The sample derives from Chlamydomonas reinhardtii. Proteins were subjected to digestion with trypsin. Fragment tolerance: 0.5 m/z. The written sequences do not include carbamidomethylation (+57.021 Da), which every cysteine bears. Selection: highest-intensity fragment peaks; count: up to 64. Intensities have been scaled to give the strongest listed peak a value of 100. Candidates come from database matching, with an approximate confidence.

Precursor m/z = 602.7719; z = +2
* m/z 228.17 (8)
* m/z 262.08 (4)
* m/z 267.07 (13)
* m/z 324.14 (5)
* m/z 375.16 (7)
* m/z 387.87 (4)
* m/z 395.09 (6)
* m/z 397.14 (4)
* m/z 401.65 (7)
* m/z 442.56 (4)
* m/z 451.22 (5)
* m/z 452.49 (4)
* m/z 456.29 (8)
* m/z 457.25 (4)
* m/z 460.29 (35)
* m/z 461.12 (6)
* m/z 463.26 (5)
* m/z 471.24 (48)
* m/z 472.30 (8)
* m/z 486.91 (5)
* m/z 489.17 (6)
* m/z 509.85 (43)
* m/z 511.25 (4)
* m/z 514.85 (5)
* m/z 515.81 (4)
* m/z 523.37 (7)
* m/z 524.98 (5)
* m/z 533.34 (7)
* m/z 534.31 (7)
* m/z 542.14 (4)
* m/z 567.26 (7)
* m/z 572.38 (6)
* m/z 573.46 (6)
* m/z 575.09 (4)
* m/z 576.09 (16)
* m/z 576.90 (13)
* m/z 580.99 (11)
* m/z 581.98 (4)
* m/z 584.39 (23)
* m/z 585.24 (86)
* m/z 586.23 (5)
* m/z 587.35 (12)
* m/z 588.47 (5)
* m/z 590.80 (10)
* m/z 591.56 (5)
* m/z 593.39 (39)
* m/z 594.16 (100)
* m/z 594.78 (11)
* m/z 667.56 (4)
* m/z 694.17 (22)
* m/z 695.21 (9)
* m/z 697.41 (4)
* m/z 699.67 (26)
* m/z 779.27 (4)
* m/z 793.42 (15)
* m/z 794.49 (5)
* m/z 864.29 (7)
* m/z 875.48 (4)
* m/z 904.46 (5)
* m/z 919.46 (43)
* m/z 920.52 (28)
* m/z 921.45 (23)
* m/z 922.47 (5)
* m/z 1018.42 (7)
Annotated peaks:
  463.26 y4
  534.31 y5 +A
  694.17 y6 +C
  793.42 y7 +V
  864.29 y8 +A
  1018.42 y10 +PG
  509.85 y10++
  511.25 b5
  904.46 y9-NH3
  594.16 precursor-H2O++
  695.21 y6 iso1
  794.49 y7 iso1
Match: WPGAVCACAGR (confident)
Mods: only the fixed ones; Formula: C50H77N17O14S2; Monoisotopic mass: 1203.5277 Da; Error: +1.3 ppm; Share of listed intensity explained: 27%; Bonds covered: 6 of 10; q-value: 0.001; Source protein: Flagellar radial spoke protein 6 (RSP6, Q01657); Location: 388-398; Precursor neutral mass: 1203.529 Da